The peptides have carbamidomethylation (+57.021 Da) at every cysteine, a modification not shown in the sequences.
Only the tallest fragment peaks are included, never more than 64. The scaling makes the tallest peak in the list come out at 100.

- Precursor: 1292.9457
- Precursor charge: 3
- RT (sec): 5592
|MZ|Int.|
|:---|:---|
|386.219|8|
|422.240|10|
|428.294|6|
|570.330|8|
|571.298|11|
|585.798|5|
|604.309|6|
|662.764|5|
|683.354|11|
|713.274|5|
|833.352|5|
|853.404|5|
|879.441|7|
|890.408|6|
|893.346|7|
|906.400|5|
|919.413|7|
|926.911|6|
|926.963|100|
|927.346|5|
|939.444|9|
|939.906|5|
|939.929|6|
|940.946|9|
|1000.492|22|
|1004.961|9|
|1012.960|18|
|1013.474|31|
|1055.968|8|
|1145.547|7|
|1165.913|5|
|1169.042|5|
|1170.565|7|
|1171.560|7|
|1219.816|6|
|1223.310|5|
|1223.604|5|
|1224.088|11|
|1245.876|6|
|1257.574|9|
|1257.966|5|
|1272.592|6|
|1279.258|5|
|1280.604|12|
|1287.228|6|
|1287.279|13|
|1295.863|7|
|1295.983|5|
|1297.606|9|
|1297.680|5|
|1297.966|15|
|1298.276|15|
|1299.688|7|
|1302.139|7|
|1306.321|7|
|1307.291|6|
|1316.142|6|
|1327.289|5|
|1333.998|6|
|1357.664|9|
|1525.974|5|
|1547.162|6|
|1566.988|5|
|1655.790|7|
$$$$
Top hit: VIMHGFTSCIECTLDLFPPQVNFPQCTIANNPR
Estimated confidence: 60%
Alternatives: other (prob. 40%)
Observed mass: 3875.815 Da
Interpreted peaks:
y3 386.219
internal PPQV 422.240
y5 571.298
y10^2 585.798
internal PPQVNF 683.354
y16^2 926.963
b16^2 939.444
y17^2 1000.492
b17^2 1012.960
y10 1170.565
y10 iso1 1171.560
b21^2 1223.604
b11-H2O 1257.574
b22^2 1280.604
p-NH3^3 1287.279
y23-NH3^2 1357.664

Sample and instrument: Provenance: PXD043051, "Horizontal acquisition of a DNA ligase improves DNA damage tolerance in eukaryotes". The sample was sourced from Adineta vaga. Recorded for this sample: material: whole animal soluble protein extract. Cleavage enzyme: trypsin. Instrument | timsTOF Pro.